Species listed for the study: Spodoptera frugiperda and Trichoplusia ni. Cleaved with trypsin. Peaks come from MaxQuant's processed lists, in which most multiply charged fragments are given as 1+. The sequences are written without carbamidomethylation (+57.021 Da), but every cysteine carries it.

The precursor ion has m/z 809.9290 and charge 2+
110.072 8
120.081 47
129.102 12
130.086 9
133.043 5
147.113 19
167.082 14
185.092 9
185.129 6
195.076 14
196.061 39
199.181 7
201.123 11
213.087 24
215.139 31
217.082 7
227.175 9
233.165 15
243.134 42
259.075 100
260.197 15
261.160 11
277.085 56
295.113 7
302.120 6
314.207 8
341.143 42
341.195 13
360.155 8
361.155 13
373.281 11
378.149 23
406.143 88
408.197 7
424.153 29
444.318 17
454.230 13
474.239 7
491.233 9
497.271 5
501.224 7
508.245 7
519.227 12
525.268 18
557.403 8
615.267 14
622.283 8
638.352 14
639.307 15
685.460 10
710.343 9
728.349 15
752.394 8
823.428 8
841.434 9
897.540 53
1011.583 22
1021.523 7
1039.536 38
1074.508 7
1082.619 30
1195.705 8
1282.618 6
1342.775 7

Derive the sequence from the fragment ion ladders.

The precursor sits at m/z 809.9290 with charge 2+, so the neutral mass is 1617.843 Da.

For the y series, read from the C-terminus and start from water plus a proton (19.018):
y1 147.113: +128.095 = K
y2 260.197: +113.084 = L/I
y3 373.281: +113.084 = L/I
y4 444.318: +71.037 = A
y5 557.403: +113.085 = L/I
y6 685.460: +128.057 = Q
y8 897.540: +212.080 = tentatively D + P, order unknown
y9 1011.583: +114.043 = N
y10 1082.619: +71.036 = A
y11 1195.705: +113.086 = L/I
y12 1342.775: +147.070 = F
How far from the last y ion to MH+? 276.08 = tentatively E + M(+15.99), order unknown

Reading the b ions from the N-terminus, with a proton (1.007) as the start:
b2 277.085: +276.078 = tentatively E + M(+15.99), order unknown
b3 424.153: +147.068 = F

These steps get as far as [gap 276.078]FLAN[gap 212.080]QLALLK, leaving the gaps open. L = Leu or Ile.

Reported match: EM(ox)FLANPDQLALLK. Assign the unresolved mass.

276.078: EM(ox), 276.078 by calculation
212.080: PD, 212.080 by calculation
The whole peptide comes to 1617.844 Da, against 1617.843 measured.

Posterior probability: 99%
Interpreted peaks: b2-H2O at 259.075, b3-H2O at 406.143, b2 at 277.085, y8 at 897.540, imm F at 120.081, internal-PDQ at 341.143, y10 at 1082.619, b3 at 424.153, b2-CH4SO at 213.087, y9 at 1011.583, y1 at 147.113, internal-PDQLA at 525.268, y4 at 444.318, internal-FL-CO at 233.165, y2 at 260.197, internal-PDQLAL at 638.352, internal-PDQL at 454.230, b4-H2O at 519.227, y1-H2O at 129.102, y3 at 373.281, internal-FL at 261.160, y6 at 685.460, y1-NH3 at 130.086, internal-LL at 227.175, b3-CH4SO at 360.155, y5 at 557.403, y11 at 1195.705, internal-M(ox)F at 295.113, internal-M(ox)FL at 408.197, internal-LL-CO at 199.181, y12 at 1342.775, internal-LA at 185.129